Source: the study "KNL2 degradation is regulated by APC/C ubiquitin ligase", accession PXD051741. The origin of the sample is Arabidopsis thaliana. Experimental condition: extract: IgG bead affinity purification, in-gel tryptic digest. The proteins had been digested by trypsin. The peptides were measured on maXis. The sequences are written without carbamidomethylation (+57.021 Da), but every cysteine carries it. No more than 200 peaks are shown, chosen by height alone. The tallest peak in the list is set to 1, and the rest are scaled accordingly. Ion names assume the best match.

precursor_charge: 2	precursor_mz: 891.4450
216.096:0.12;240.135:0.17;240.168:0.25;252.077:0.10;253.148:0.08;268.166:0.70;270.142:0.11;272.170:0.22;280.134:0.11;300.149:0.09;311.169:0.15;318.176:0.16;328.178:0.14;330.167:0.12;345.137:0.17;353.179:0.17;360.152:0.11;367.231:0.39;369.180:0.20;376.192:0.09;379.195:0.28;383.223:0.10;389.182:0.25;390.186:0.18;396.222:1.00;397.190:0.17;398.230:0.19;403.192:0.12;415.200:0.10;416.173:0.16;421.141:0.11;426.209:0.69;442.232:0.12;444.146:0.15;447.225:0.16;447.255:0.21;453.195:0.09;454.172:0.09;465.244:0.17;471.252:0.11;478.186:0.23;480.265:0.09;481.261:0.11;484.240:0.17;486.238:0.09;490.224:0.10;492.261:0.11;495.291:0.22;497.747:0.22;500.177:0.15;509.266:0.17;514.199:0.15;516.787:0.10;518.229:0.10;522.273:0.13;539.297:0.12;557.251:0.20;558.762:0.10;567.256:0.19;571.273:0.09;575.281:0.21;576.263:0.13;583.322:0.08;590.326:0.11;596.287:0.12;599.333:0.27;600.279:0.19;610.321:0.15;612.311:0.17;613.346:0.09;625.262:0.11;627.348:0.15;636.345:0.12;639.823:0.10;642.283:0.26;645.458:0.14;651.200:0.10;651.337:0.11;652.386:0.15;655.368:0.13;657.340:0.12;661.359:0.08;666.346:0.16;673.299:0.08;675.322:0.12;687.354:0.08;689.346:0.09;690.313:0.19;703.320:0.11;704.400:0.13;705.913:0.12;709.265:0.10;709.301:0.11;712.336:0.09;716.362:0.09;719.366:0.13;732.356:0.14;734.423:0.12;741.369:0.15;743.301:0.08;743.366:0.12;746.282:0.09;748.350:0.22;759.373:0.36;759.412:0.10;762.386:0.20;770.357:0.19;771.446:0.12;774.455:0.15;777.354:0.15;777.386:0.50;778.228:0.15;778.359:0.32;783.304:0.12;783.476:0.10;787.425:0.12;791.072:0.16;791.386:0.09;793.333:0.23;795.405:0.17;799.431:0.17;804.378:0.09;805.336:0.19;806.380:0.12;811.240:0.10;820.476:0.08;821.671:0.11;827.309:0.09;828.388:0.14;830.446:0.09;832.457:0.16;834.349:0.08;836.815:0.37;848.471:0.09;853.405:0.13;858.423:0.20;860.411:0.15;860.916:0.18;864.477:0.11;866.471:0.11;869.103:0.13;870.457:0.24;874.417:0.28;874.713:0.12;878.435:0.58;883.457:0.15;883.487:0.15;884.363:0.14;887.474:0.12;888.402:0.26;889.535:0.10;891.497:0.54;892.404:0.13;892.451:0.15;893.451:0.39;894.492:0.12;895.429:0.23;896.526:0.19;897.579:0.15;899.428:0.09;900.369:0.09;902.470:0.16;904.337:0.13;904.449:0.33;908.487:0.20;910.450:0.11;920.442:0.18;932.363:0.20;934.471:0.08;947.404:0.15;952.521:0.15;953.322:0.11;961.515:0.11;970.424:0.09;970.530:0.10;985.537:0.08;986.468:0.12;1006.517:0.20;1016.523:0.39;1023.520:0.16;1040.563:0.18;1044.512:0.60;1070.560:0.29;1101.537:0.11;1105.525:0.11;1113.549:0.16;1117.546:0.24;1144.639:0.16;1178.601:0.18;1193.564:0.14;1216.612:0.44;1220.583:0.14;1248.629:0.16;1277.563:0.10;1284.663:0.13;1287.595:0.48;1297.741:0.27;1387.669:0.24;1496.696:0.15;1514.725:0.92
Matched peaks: 318.176 is y3+, 465.244 is y4+, 612.311 is y5+, 759.373 is y6+, 874.417 is y7+, 1044.512 is y9+, 1287.595 is y11+, 1514.725 is y13+, 268.166 is b2+, 396.222 is b3+, 495.291 is b4+, 610.321 is b5+, 795.405 is b7+, 908.487 is b8+, 1023.520 is b9+, 1496.696 is y13-H2O+, 379.195 is b3-NH3+, 777.386 is b7-H2O+, 778.359 is b7-NH3+, 240.168 is a2+
Proposed sequence: (+26)-IQQVDQGIDFFFGNK
How sure: fairly confident, 90%
Not ruled out: none
Intensity explained: 21%; Cleavages seen: 11 of 14; Order not fixed by the main ion series: I1-Q2, G13-K15